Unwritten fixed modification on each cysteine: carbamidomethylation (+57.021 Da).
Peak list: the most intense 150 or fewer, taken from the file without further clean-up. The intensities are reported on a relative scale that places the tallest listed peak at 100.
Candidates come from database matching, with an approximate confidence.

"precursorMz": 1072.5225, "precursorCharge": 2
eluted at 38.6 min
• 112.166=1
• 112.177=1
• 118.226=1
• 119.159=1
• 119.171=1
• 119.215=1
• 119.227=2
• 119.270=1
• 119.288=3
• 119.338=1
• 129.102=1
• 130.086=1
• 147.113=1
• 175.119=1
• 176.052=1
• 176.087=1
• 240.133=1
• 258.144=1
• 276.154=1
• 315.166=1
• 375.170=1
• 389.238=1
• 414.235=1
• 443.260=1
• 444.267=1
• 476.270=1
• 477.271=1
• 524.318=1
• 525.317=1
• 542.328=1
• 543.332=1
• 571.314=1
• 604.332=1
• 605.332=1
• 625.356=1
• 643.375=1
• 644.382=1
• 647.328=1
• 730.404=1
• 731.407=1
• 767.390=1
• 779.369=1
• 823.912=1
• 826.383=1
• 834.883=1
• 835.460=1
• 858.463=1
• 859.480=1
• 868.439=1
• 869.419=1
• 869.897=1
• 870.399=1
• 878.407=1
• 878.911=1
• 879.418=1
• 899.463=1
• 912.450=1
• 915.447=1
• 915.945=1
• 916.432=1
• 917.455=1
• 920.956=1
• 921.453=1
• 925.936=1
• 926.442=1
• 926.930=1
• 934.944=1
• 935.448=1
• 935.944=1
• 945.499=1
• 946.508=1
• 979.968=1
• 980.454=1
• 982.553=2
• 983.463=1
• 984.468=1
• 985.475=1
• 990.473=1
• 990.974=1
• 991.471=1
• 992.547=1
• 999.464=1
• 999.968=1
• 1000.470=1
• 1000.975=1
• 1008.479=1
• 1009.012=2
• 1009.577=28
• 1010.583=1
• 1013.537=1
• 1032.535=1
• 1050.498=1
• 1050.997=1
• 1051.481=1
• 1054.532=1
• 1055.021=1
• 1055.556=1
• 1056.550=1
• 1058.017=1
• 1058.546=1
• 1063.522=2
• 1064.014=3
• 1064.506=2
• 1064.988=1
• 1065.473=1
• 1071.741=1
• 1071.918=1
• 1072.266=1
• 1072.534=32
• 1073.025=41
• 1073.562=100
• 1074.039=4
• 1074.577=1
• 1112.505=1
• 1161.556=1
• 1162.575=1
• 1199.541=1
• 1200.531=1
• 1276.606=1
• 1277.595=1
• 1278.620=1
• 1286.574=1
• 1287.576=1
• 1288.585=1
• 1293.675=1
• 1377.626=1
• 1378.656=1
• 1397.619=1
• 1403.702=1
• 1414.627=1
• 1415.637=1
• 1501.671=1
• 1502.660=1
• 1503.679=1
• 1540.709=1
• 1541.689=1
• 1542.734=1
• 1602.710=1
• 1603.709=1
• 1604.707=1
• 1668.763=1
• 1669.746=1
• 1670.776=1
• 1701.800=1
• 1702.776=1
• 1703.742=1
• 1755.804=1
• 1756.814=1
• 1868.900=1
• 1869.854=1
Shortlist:
* KGEKVTSQSSEDTYQSLEK: 99%
PTMs: none | Formula: C89H146N24O37 | Theoretical neutral mass: 2143.0281 Da | Intensity explained: 12% | Bonds covered: 18 of 18 | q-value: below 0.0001
Identified fragments: 1064.014 p-NH3²⁺, 1063.522 p-H2O²⁺, 1602.710 y14, 999.968 b18²⁺ M+1, 1603.709 y14 M+1, 1008.479 y18²⁺, 999.464 b18²⁺, 542.328 b5, 476.270 y4, 868.439 y7, 524.318 b5-H2O, 443.260 b4, 1286.574 y11, 1276.606 b12, 858.463 b8, 1501.671 y13, 643.375 b6, 1000.470 b18²⁺ M+2, 129.102 y1-H2O, 935.448 b17²⁺ M+1, 1668.763 b15, 934.944 b17²⁺, 276.154 y2, 389.238 y3, 604.332 y5, 1199.541 y10, 926.442 b17-NH3²⁺, 1604.707 y14 M+2, 878.911 b16²⁺ M+1, 1287.576 y11 M+1, 945.499 b9, 258.144 y2-H2O, 730.404 b7, 315.166 b3, 1540.709 b14, 925.936 b17-H2O²⁺, 525.317 b5-H2O M+1, 983.463 y8, 935.944 b17²⁺ M+2, 834.883 b15²⁺, 915.447 y16²⁺, 767.390 y6, 1414.627 y12, 543.332 b5 M+1, 915.945 y16²⁺ M+1, 878.407 b16²⁺, 147.113 y1, 990.974 b18-H2O²⁺ M+1, 477.271 y4 M+1, 414.235 GEKV internal, 869.897 b16-NH3²⁺, 870.399 b16-NH3²⁺ M+1, 1112.505 y9, 1415.637 y12 M+1, 444.267 b4 M+1, 991.471 b18-H2O²⁺ M+2, 644.382 b6 M+1, 1397.619 y12-NH3, 1032.535 b10, 1868.900 b17, 984.468 y8 M+1, 731.407 b7 M+1, 605.332 y5 M+1, 879.418 b16²⁺ M+2, 1288.585 y11 M+2, 1755.804 b16, 979.968 y17²⁺, 1756.814 b16 M+1, 985.475 y8 M+2, 990.473 b18-H2O²⁺, 946.508 b9 M+1, 826.383 b15-NH3²⁺, 1000.975 b18²⁺ M+3, 130.086 y1-NH3

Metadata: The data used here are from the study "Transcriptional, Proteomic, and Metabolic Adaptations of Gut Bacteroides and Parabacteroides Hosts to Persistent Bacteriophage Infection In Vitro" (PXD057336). The enzyme used for digestion was trypsin. Instrument used: Orbitrap Exploris 480. Fragmentation used: HCD.